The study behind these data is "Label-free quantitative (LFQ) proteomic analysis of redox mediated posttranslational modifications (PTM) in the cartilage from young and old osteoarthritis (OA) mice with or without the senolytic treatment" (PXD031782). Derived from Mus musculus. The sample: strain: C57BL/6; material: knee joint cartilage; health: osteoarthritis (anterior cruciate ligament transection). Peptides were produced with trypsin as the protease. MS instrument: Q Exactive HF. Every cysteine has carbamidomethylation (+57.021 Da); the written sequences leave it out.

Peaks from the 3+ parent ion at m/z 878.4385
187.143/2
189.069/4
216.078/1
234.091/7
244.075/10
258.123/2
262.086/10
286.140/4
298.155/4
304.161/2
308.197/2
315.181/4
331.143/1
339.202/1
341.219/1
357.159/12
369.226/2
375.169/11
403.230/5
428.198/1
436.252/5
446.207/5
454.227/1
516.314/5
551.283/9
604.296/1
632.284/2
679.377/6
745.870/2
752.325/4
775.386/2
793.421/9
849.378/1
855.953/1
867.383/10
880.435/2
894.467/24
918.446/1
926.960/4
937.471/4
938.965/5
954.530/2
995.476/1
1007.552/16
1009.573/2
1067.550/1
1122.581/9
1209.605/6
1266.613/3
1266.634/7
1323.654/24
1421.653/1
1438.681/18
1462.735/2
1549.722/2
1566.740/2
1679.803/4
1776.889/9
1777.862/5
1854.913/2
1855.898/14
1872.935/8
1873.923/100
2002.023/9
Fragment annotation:
mz,ion
304.161,y2
403.230,y3
516.314,y4
679.377,y5
793.421,y6
894.467,y7
1007.552,y8
1122.581,y9
1209.605,y10
1266.634,y11
1323.654,y12
1438.681,y13
1566.740,y14
1776.889,y16
1873.923,y17
937.471,y17²⁺
2002.023,y18
262.086,b2
375.169,b3
446.207,b4
632.284,b5
1421.653,y13-NH3
1549.722,y14-NH3
880.435,y16-NH3²⁺
244.075,b2-H2O
357.159,b3-H2O
428.198,b4-H2O
234.091,a2
604.296,a5
258.123,AW internal
308.197,PPL internal
315.181,WK internal
339.202,PLQ internal
454.227,PLQD internal
551.283,PPLQD internal
Sequence: CTLAWKPPLQDGGSDITNYIVER [very high, 99%]
Modifications: only the fixed ones
Elemental formula: C116H181N31O37S
Error: -0.7 ppm
Source protein: Titin (Ttn, A2ASS6)
Position in protein: 24443-24465
Protein's organism: Mus musculus
Measured neutral mass: 2632.294 Da
Residues whose order the peaks leave open: C1-T2, P8-L9, E22-R23